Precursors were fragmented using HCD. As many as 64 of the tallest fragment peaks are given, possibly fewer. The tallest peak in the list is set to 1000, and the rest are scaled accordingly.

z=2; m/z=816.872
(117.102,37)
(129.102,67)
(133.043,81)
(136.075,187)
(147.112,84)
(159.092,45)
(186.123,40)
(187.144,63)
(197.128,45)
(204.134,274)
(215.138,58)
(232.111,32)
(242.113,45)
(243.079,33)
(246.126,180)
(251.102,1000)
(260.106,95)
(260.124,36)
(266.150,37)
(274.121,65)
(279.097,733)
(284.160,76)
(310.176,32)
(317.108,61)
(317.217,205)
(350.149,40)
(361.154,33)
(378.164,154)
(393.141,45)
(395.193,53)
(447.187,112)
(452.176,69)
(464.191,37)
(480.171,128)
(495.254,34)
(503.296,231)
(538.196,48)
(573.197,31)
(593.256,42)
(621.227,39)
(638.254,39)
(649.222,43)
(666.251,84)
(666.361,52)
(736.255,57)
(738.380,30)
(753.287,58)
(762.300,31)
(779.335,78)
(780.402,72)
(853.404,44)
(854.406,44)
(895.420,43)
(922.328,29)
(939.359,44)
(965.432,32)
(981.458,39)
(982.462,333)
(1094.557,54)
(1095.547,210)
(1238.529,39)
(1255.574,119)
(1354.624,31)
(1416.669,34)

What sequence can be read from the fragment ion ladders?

The precursor has m/z 816.872 and charge 2+, which gives a neutral mass of 1631.729 Da.

We read the y series from the C-terminus, starting from water plus a proton (19.018):
y1 147.112: +128.094 = K
y2 204.134: +57.022 = G
y3 317.217: +113.083 = L/I
y4 503.296: +186.079 = W
y5 666.361: +163.065 = Y
y6 780.402: +114.041 = N
y7 895.420: +115.018 = D
y8 982.462: +87.042 = S
y9 1095.547: +113.085 = L/I
y10 1255.574: +160.027 = C(+57.02)
Step from the final y ion to the whole peptide (MH+): 377.16 = a gap (residues unknown)

Start at 1.007 (a proton) and follow the b series from the N-terminus:
b2 279.097: +278.090 = maybe D + Y, or F + M, or M + M(+15.99); order not shown
b3 378.164: +99.067 = V
b4 538.196: +160.032 = C(+57.02)

These singly charged ions give only part of the sequence: <278.090>VC(cam)LSDNYWLGK. L = Leu or Ile.

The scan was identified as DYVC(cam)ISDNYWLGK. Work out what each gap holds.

DY accounts for the 278.090 gap (calc. 278.090).
Peptide mass: 1631.729 Da (calculated).

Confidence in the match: high, 99%
Peak assignments: {"y1 +K": 147.112, "y2 +G": 204.134, "y3 +L": 317.217, "y4 +W": 503.296, "y5 +Y": 666.361, "y6 +N": 780.402, "y7 +D": 895.420, "y8 +S": 982.462, "y9 +I": 1095.547, "y10 +C(cam)": 1255.574, "b2 +DY": 279.097, "b3 +V": 378.164, "b4 +C(cam)": 538.196, "y1-H2O": 129.102, "y2-H2O": 186.123, "y8-NH3": 965.432, "a2": 251.102, "int(VC(cam)-CO)": 232.111, "int(C(cam)I-CO)": 246.126, "int(VC(cam))": 260.106, "int(C(cam)I)": 274.121, "int(SDN)": 317.108, "int(YW)": 350.149, "int(C(cam)IS)": 361.154, "int(DNY)": 393.141, "int(NYW)": 464.191, "int(SDNY)": 480.171, "imm. C(cam)": 133.043, "imm. Y": 136.075, "imm. W": 159.092}